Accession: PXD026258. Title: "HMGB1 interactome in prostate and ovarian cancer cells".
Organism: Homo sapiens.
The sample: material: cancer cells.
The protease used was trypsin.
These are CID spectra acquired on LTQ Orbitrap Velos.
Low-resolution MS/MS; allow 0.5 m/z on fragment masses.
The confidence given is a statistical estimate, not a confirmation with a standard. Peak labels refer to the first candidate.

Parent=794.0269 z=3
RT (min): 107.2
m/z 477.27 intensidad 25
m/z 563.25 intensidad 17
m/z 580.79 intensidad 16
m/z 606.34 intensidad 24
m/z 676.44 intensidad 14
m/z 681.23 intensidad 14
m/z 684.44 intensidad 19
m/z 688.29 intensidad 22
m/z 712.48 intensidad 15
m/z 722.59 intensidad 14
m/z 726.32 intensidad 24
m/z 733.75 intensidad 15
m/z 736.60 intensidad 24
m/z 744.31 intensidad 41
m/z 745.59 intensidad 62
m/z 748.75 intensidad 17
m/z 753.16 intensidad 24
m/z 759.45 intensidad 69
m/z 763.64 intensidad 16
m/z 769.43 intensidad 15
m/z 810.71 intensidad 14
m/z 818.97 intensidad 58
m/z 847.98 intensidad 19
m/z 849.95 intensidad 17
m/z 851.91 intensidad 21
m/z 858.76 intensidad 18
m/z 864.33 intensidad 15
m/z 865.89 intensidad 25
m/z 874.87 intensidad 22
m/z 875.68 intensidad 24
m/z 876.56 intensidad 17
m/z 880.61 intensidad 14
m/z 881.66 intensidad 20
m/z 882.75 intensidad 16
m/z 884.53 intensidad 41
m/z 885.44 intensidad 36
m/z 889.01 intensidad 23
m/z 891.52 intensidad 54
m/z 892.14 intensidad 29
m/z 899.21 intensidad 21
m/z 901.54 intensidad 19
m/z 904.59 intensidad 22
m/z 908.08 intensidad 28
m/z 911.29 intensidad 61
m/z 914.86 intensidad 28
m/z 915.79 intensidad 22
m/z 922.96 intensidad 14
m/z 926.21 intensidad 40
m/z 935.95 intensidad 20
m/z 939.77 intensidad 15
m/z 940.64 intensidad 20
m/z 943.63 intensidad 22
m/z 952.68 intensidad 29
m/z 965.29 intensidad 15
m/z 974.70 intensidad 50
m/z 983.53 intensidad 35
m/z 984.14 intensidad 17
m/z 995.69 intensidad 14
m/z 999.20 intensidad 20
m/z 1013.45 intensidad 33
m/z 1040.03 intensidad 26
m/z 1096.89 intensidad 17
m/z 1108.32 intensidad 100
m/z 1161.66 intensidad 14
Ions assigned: 477.27 = y4; 606.34 = y5 +E; 769.43 = y6 +Y; 884.53 = y7 +D; 1013.45 = y8 +E; 580.79 = y9++ +F; 688.29 = y11++ +TN; 745.59 = y12++ +N; 818.97 = y13++ +F; 875.68 = y14++ +L; 926.21 = y15++ +T; 983.53 = y16++ +D; 891.52 = b8; 684.44 = b12++; 952.68 = b16++; 1108.32 = b19++ +SSH
Assignment: STLIDTLFNTNFEDYESSHF (0.99)
Mods: none; Chemical formula: C107H150N24O38; Error: +1.9 ppm; Source protein: Septin-10 (SEPTIN10, Q9P0V9); Position in protein: 80-99; Precursor neutral mass: 2379.059 Da; Cleavage: one end was not made by the enzyme